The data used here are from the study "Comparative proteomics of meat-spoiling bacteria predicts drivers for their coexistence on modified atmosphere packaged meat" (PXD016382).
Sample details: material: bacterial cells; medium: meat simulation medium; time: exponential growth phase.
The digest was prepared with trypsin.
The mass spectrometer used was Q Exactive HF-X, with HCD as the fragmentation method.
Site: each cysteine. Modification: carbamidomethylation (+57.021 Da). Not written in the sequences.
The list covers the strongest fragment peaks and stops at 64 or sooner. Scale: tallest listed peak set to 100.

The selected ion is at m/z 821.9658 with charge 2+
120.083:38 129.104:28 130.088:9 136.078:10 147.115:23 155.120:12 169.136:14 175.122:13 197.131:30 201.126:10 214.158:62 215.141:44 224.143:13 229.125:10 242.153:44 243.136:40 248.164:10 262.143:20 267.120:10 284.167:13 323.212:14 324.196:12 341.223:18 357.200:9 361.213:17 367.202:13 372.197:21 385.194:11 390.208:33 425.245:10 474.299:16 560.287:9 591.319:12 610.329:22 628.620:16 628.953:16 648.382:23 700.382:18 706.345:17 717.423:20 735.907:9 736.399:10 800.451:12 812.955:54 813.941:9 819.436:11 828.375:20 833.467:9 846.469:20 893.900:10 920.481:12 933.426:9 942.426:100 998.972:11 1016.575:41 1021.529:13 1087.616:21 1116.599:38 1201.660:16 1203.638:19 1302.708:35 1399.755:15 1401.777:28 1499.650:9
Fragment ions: 147.115: y1, 262.143: y2, 361.213: y3, 474.299: y4, 717.423: y7, 846.469: y8, 1016.575: y10, 1087.616: y11, 1201.660: y12, 1302.708: y13, 1401.777: y14, 242.153: b2, 341.223: b3, 129.104: y1-18, 130.088: y1-17, 224.143: b2-18, 323.212: b3-18, 324.196: b3-17, 425.245: b4-17, 610.329: b6-17, 214.158: a2, 812.955: p-18(2+), 201.126: internal-VT, 215.141: internal-LE-28, 243.136: internal-LE
Top candidate: QIVTNAGLEGSVIVDK, firm, 99%
PTMs: none
Molecular formula: C71H123N19O25
Precursor error: +14.2 ppm
Matched intensity: 49%
Bonds covered: 11 of 15
Protein: Chaperonin GroEL (groL, A0A5F0MH59)
Residues: 450-465